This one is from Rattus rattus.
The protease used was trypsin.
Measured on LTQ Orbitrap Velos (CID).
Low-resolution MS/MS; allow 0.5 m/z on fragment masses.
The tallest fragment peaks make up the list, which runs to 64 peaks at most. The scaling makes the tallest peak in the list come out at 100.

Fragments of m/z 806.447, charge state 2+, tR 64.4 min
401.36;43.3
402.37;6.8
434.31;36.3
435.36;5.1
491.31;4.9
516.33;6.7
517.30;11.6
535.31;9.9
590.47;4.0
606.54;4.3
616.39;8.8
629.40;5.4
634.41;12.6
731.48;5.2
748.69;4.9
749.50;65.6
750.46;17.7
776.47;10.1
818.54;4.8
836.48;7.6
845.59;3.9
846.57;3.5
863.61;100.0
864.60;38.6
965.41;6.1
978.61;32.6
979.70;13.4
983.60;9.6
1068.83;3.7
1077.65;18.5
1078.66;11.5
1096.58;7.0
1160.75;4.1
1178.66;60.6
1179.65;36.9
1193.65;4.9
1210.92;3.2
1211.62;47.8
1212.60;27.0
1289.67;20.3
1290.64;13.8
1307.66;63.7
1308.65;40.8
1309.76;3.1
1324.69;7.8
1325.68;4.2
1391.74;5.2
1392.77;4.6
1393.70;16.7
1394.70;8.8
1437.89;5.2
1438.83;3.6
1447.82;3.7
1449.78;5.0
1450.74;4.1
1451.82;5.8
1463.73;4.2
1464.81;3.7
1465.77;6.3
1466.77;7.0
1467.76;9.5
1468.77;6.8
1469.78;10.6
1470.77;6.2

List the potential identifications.
(+304.21)-ETVDSFLDLLR
ID confidence: secure, 99%
Not ruled out: nothing close

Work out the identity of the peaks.
  401.36 y3
  516.33 y4
  629.40 y5
  776.47 y6
  863.61 y7
  978.61 y8
  1077.65 y9
  1178.66 y10
  434.31 b1
  535.31 b2
  634.41 b3
  749.50 b4
  836.48 b5
  983.60 b6
  1096.58 b7
  1211.62 b8
  1324.69 b9
  1437.89 b10
  845.59 y7-H2O
  1160.75 y10-H2O
  517.30 b2-H2O
  616.39 b3-H2O
  731.48 b4-H2O
  818.54 b5-H2O
  1193.65 b8-H2O
  606.54 a3
  402.37 y3 iso1
  435.36 b1 iso1
  750.46 b4 iso1
  864.60 y7 iso1
  979.70 y8 iso1
  1179.65 y10 iso1
  1212.60 b8 iso1
  1325.68 b9 iso1
  1438.83 b10 iso1